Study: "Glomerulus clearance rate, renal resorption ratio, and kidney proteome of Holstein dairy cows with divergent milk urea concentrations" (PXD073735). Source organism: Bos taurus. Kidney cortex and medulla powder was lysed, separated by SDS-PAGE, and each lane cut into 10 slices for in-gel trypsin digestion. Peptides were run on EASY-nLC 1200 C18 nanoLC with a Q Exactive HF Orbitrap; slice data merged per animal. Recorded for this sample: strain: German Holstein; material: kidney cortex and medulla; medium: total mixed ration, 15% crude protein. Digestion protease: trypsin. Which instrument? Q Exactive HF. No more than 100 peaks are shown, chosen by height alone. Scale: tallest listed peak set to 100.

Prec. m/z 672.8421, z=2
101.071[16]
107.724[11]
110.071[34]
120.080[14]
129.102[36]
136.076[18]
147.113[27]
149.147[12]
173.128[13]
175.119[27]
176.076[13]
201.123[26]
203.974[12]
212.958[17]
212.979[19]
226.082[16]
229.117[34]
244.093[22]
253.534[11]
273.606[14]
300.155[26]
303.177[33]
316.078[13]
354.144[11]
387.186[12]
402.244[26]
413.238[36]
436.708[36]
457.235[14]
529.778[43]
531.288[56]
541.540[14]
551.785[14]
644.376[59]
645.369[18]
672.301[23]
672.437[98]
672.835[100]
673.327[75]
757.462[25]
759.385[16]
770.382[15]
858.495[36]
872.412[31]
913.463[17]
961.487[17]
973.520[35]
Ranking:
1) ENQDTLLEVQR: confident
Formula: C55H93N17O22 | Intensity explained: 28% | Protein's organism: Bos taurus | Precursor neutral mass: 1343.670 Da | Order taken from the database: E1-N2
Ions assigned: [(644.38, "y(5)"), (531.29, "y(4)"), (858.50, "y(7)"), (973.52, "y(8)"), (303.18, "y(2)"), (175.12, "y(1)"), (402.24, "y(3)"), (757.46, "y(6)"), (244.09, "b(2)"), (101.07, "Imm-Q"), (226.08, "b(2)-H2O"), (354.14, "b(3)-H2O")]